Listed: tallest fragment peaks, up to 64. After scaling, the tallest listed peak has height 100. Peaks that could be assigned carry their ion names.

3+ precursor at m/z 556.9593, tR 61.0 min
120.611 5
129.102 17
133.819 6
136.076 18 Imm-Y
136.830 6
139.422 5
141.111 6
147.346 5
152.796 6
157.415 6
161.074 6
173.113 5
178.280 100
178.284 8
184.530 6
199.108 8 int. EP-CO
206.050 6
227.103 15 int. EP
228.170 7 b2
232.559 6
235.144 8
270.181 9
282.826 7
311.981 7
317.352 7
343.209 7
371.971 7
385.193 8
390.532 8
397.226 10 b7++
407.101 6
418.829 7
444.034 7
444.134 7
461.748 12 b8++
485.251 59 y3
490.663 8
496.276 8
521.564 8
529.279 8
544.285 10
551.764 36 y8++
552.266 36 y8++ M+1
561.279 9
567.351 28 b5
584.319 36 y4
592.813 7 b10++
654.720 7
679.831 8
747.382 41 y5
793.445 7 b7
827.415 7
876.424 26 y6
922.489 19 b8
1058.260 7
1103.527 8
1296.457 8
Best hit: VKEPLPEEYVYFR (confidence 99%)
Mods: none
Chemical formula: C80H117N17O22
Calculated mass: 1667.8559 Da
Precursor error: +0.1 ppm
Share of listed intensity explained: 48%
Bonds covered: 6 of 12
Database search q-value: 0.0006
Protein: Alanine dehydrogenase (ald, Q08352)
Position in protein: 73-85
Organism: Bacillus subtilis
Precursor neutral mass: 1667.856 Da

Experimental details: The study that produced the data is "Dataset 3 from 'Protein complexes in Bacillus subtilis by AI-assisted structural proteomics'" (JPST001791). The sample was prepared from Bacillus subtilis subsp. subtilis str. 168. Sample details: strain: 168; material: cells, soluble proteome; treatment: in-cell crosslinking with DSSO; extract: crosslinked peptides enriched by cation exchange and size exclusion chromatography. Proteins were digested with trypsin. Instrument of acquisition: Orbitrap Fusion Lumos.